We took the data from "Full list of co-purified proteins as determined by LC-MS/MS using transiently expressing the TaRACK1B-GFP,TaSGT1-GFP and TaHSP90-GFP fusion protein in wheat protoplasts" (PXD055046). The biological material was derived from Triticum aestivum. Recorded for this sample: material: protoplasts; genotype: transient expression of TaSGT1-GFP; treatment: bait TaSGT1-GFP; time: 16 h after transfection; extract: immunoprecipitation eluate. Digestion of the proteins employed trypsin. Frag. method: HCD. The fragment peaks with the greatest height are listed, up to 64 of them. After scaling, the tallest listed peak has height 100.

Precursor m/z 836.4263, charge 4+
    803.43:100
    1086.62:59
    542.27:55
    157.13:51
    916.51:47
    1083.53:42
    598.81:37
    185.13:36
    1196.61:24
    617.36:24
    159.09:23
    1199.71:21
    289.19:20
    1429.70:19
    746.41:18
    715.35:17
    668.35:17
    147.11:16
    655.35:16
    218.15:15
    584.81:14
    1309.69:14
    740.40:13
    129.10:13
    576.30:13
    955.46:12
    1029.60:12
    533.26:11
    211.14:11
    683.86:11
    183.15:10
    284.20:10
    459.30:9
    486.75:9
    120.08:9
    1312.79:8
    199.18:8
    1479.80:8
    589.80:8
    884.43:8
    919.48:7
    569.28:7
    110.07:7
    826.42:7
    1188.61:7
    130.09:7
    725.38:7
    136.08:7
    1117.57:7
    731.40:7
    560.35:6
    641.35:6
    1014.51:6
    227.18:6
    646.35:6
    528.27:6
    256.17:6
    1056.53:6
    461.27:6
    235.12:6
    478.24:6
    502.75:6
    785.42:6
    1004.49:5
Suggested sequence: AIAPIMPHLAEDIWQNLPFEHTLEDGSVAK (90%)
Molecular formula: C152H232N38O45S
Error: +0.2 ppm
Share of listed intensity explained: 25%
Bond coverage: 9 of 29
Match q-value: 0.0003
Residues whose order the peaks leave open: A1-I2, P4-L17, P18-E20, T22-E24, G26-V28
Ions assigned:
    803.43:100 [unassigned]
    1086.62:59 [unassigned]
    542.27:55 [unassigned]
    157.13:51 [a2]
    916.51:47 [unassigned]
    1083.53:42 [unassigned]
    598.81:37 [unassigned]
    185.13:36 [b2]
    1196.61:24 [unassigned]
    617.36:24 [unassigned]
    159.09:23 [imm. W]
    1199.71:21 [unassigned]
    289.19:20 [unassigned]
    1429.70:19 [y13]
    746.41:18 [unassigned]
    715.35:17 [y13^2]
    668.35:17 [unassigned]
    147.11:16 [y1]
    655.35:16 [unassigned]
    218.15:15 [y2]
    584.81:14 [unassigned]
    1309.69:14 [unassigned]
    740.40:13 [unassigned]
    129.10:13 [y1-H2O]
    576.30:13 [y6]
    955.46:12 [unassigned]
    1029.60:12 [unassigned]
    533.26:11 [unassigned]
    211.14:11 [unassigned]
    683.86:11 [unassigned]
    183.15:10 [unassigned]
    284.20:10 [unassigned]
    459.30:9 [unassigned]
    486.75:9 [unassigned]
    120.08:9 [imm. F]
    1312.79:8 [unassigned]
    199.18:8 [unassigned]
    1479.80:8 [unassigned]
    589.80:8 [unassigned]
    884.43:8 [y16-NH3^2]
    919.48:7 [y9]
    569.28:7 [unassigned]
    110.07:7 [imm. H]
    826.42:7 [unassigned]
    1188.61:7 [unassigned]
    130.09:7 [y1-NH3]
    725.38:7 [unassigned]
    136.08:7 [unassigned]
    1117.57:7 [unassigned]
    731.40:7 [unassigned]
    560.35:6 [unassigned]
    641.35:6 [unassigned]
    1014.51:6 [unassigned]
    227.18:6 [unassigned]
    646.35:6 [unassigned]
    528.27:6 [unassigned]
    256.17:6 [b3]
    1056.53:6 [y10]
    461.27:6 [y5]
    235.12:6 [unassigned]
    478.24:6 [unassigned]
    502.75:6 [unassigned]
    785.42:6 [unassigned]
    1004.49:5 [unassigned]